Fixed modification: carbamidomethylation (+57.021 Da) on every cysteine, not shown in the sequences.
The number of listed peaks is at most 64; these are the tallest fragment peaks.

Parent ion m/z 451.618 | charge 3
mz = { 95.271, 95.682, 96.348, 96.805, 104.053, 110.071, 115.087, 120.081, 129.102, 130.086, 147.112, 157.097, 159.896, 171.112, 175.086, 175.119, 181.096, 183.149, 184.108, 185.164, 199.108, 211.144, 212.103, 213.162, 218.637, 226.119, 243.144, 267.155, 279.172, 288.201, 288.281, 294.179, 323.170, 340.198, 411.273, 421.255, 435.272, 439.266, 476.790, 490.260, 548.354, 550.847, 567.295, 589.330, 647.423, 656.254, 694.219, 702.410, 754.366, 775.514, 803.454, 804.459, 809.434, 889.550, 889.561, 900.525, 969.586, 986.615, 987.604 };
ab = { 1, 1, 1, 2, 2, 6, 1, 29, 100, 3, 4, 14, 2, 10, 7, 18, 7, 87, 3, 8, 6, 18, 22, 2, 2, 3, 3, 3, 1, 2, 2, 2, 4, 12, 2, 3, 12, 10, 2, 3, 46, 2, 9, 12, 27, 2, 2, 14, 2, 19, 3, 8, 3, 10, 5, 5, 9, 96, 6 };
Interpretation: GVPIPNKVIFIR [99%]
Formula: C65H109N17O14
Calculated monoisotopic mass: 1351.8340 Da
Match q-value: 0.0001
Organism: Homo sapiens
Measured neutral mass: 1351.832 Da
Order taken from the database: G1-V2, P3-I4
Fragment assignments:
175.119  y1 +R
288.201  y2 +I
435.272  y3 +F
548.354  y4 +I
647.423  y5 +V
775.514  y6 +K
889.561  y7 +N
986.615  y8 +P
157.097  b2 +GV
969.586  y8-NH3
129.102  a2
183.149  int. PI-CO
184.108  int. PN-CO
185.164  int. VI-CO
211.144  int. PI
212.103  int. PN
213.162  int. VI
243.144  int. NK
340.198  int. PNK
439.266  int. PNKV
120.081  F immonium

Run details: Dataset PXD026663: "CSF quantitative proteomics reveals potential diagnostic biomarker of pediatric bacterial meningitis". The sample was prepared from Homo sapiens. The sample: material: cerebrospinal fluid. Digestion protease: trypsin. Data acquired on Q Exactive. Fragment m/z values are singly charged equivalents where a charge could be assigned, and as recorded otherwise.